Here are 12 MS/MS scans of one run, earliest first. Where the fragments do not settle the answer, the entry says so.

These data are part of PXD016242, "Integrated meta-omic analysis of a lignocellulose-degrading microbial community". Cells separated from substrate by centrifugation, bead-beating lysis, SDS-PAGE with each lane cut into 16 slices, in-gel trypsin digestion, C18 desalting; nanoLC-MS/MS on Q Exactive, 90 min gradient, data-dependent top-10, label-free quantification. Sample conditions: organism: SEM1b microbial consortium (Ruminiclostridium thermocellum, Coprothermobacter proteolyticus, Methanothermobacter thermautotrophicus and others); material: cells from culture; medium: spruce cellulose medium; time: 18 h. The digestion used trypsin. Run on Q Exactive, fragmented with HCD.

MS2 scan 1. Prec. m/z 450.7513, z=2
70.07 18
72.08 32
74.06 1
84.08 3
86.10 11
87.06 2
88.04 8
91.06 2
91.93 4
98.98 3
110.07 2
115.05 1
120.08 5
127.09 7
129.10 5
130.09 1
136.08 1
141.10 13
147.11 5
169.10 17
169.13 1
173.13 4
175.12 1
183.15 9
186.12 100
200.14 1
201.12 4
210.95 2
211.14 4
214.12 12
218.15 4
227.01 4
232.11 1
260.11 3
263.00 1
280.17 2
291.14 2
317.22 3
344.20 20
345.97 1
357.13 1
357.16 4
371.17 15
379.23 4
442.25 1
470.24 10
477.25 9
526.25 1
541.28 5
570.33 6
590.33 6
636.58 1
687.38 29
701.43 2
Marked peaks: imm(P) = 70.07; imm(V) = 72.08; imm(K-NH3) = 84.08; imm(L/I) = 86.10; a1 = 87.06; y1-H2O = 129.10; y1-NH3 = 130.09; y1 = 147.11; a2 = 186.12; y2-H2O = 200.14; y2-NH3 = 201.12; b2 = 214.12; y2 = 218.15; VC(+57.02)-CO internal = 232.11; VC(+57.02) internal = 260.11; y6++ = 344.20; PVC(+57.02) internal = 357.16; PVC(+57.02)I internal = 470.24; PVC(+57.02)IA internal = 541.28; y5 = 590.33; y6 = 687.38
Match: NVPVC(+57.02)IAK - 55%
Precursor neutral mass: 899.488 Da

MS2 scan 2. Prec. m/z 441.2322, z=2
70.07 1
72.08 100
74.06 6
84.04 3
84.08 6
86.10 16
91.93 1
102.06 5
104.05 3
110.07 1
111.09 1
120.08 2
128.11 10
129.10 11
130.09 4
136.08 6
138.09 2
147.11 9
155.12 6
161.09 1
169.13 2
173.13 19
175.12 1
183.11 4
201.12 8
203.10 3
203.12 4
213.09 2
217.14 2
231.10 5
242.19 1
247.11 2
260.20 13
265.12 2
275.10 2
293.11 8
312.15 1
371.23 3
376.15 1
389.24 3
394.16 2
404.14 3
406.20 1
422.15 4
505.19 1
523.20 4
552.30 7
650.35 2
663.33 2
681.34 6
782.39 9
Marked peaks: imm(V) = 72.08; imm(T) = 74.06; imm(E-H2O) = 84.04; imm(K-NH3) = 84.08; imm(L/I) = 86.10; imm(E) = 102.06; y1-H2O = 129.10; y1-NH3 = 130.09; imm(Y) = 136.08; y1 = 147.11; a2 = 173.13; b2-H2O = 183.11; b2 = 201.12; TE-CO internal = 203.10; TE-H2O internal = 213.09; TE internal = 231.10; y2-H2O = 242.19; y2 = 260.20; EY-CO internal = 265.12; EY-H2O internal = 275.10; EY internal = 293.11; b3-H2O = 312.15; y3-H2O = 371.23; TEY-H2O internal = 376.15; y3 = 389.24; TEY internal = 394.16; EYE-H2O internal = 404.14; YEL internal = 406.20; EYE internal = 422.15; TEYE internal = 523.20; y4 = 552.30; y5-H2O = 663.33; y5 = 681.34; y6 = 782.39
Match: VTEYELK - 90%
Modified residues: none
Elemental formula: C40H64N8O14
Matched intensity: 86%
Cleavages seen: 6 of 6
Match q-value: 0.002
Protein match: Copper amine oxidase-like domain-containing protein (Cthe_1912, A3DGQ2)
Precursor neutral mass: 880.450 Da

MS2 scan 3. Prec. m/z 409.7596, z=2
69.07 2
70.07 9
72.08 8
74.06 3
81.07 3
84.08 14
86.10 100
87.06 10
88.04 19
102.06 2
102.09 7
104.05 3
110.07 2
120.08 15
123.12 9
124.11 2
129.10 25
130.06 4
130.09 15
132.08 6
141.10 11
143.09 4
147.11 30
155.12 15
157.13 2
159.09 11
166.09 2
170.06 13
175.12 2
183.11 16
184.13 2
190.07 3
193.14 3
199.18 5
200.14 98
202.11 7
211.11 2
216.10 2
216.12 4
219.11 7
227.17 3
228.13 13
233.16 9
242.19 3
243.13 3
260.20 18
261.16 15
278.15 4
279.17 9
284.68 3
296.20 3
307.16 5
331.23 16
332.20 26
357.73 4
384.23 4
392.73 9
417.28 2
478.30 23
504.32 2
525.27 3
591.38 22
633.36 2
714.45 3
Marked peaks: imm(K-NH3) = 84.08; imm(L/I) = 86.10; imm(N) = 87.06; imm(F) = 120.08; y1-H2O = 129.10; y1-NH3 = 130.09; y1 = 147.11; a2 = 233.16; y2-H2O = 242.19; y2 = 260.20; b2 = 261.16; y3 = 331.23
Match: LFINALK - 40%
Precursor neutral mass: 817.505 Da

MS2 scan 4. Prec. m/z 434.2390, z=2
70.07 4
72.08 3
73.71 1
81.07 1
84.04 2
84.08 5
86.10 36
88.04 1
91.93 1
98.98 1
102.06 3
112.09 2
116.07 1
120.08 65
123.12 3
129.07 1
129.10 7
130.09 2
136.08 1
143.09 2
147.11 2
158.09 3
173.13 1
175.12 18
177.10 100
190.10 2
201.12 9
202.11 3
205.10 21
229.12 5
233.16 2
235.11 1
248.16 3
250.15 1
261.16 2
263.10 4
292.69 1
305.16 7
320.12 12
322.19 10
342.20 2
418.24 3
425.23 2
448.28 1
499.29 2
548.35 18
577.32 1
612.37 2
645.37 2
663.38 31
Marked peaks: imm(L/I) = 86.10; imm(D) = 88.04; imm(R-NH3) = 112.09; imm(F) = 120.08; y1-NH3 = 158.09; y1 = 175.12; a2 = 177.10; DI-CO internal = 201.12; b2 = 205.10; DI internal = 229.12; LF-CO internal = 233.16; FD-CO internal = 235.11; LF internal = 261.16; FD internal = 263.10; y2-NH3 = 305.16; b3 = 320.12; y2 = 322.19; DIL internal = 342.20; y3-NH3 = 418.24; parent-H2O++ = 425.23; y4 = 548.35; y5-H2O = 645.37; y5 = 663.38
Match: GFDILFR - 40%; or GFDIIFR - 10%
Precursor neutral mass: 866.463 Da

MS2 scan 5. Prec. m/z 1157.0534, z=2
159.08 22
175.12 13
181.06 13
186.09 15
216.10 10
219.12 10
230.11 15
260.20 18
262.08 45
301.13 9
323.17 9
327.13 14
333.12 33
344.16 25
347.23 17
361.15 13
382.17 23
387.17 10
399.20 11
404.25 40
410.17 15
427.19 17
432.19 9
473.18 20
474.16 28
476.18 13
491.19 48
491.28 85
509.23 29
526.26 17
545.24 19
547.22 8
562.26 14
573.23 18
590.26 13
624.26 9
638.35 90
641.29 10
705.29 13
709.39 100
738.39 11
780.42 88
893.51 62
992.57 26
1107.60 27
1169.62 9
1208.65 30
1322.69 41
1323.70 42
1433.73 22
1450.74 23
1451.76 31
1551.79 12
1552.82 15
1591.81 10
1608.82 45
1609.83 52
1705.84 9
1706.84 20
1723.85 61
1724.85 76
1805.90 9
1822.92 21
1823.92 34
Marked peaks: none
Match: unknown
Precursor neutral mass: 2312.092 Da

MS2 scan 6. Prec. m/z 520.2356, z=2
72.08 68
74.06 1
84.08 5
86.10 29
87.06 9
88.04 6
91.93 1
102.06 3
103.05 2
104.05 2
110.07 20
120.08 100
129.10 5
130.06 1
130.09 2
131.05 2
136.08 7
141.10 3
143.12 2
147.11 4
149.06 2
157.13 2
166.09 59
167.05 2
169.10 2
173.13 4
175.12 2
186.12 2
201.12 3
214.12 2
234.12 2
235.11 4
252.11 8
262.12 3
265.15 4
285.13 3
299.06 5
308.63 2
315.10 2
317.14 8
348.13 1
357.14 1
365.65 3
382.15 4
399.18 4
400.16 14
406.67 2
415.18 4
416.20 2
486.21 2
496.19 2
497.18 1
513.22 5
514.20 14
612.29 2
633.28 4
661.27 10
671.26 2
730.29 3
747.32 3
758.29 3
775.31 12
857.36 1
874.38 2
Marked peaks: none
Match: none found
Precursor neutral mass: 1038.457 Da

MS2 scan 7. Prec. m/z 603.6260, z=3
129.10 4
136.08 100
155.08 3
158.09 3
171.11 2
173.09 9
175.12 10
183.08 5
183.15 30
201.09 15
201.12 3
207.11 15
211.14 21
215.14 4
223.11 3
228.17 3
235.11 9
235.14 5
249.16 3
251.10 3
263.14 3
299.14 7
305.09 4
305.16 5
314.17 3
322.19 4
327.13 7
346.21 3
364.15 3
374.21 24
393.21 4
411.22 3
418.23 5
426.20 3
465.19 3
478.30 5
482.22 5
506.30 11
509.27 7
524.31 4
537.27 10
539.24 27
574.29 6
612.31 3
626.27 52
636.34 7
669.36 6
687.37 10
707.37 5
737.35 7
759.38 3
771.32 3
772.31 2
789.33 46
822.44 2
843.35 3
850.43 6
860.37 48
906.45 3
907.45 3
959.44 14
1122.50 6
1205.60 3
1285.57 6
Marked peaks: none
Match: no peptide assigned
Precursor neutral mass: 1807.856 Da
Seems to contain ions of: YALASVADIFFGHPSSK/3 at m/z 603.98, with b2 = 235.11; y4 = 418.23; y6 = 612.31; y7 = 759.38; y8 = 906.45; y11 = 1205.60

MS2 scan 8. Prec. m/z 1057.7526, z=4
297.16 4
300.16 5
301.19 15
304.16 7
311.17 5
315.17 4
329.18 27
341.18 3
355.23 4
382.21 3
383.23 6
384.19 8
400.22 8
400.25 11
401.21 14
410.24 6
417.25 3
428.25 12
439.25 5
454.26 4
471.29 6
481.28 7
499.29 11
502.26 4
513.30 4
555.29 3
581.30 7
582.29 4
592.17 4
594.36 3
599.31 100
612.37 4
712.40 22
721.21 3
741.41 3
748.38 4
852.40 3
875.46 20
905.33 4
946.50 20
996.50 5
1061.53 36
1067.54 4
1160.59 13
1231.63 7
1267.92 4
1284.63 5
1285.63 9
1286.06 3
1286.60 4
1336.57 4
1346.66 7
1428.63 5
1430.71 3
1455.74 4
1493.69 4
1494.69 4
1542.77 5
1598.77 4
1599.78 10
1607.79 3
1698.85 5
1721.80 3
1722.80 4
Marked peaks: none
Match: unassigned
Precursor neutral mass: 4226.981 Da

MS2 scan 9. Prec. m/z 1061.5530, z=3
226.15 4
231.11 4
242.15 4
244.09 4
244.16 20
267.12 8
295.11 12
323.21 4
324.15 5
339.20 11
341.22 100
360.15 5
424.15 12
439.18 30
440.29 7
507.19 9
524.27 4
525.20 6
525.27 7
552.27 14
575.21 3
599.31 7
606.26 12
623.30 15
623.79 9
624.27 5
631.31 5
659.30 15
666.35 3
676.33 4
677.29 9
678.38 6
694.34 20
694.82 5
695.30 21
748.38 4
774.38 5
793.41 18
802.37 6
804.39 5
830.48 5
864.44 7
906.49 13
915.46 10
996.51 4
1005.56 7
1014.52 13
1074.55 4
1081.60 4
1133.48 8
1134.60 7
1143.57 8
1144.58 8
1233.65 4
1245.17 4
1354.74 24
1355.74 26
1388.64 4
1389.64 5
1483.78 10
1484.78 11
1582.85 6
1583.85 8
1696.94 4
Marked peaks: none
Match: no peptide assigned
Precursor neutral mass: 3181.637 Da

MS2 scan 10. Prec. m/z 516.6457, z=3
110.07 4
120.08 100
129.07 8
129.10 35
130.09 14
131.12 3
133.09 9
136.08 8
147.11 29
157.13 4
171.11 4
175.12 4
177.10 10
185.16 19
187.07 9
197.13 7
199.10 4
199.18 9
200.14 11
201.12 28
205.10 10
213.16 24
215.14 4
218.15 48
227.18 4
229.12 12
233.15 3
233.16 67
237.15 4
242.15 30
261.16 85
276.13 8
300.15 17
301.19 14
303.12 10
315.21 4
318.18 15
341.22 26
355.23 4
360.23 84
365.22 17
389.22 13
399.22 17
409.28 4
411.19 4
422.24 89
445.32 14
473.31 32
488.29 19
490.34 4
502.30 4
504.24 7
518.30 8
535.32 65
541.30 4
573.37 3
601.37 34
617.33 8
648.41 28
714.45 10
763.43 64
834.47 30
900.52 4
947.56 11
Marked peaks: none
Match: no peptide assigned
Precursor neutral mass: 1546.915 Da

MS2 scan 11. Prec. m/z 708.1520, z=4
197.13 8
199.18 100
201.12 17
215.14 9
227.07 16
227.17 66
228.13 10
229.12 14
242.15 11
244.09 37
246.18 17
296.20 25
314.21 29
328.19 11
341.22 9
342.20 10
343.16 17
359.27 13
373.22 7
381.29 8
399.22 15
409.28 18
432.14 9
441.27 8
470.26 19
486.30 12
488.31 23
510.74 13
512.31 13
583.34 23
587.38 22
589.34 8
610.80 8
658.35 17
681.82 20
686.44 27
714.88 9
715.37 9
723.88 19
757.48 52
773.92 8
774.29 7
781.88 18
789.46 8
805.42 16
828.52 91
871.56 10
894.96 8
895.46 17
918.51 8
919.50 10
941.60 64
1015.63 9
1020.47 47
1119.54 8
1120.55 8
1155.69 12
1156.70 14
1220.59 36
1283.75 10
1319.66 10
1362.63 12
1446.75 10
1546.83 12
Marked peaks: none
Match: not identified
Precursor neutral mass: 2828.579 Da
Seems to contain ions of: FGFEETTYLLLFGDLPTR/3 at m/z 707.03, with y3 = 373.22; y4 = 486.30; y6 = 658.35; y7 = 805.42; y8 = 918.51

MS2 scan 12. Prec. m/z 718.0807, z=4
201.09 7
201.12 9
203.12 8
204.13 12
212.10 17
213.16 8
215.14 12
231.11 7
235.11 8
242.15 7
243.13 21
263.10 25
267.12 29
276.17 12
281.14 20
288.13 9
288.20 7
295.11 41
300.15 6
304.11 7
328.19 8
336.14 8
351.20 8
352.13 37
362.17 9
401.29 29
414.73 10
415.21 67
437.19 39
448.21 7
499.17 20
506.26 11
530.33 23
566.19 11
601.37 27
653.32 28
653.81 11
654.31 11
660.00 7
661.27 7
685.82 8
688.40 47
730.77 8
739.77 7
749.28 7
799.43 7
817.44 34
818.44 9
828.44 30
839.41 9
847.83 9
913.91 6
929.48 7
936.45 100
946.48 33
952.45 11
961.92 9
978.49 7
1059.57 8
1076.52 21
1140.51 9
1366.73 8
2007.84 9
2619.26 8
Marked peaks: none
Match: no peptide assigned
Precursor neutral mass: 2868.294 Da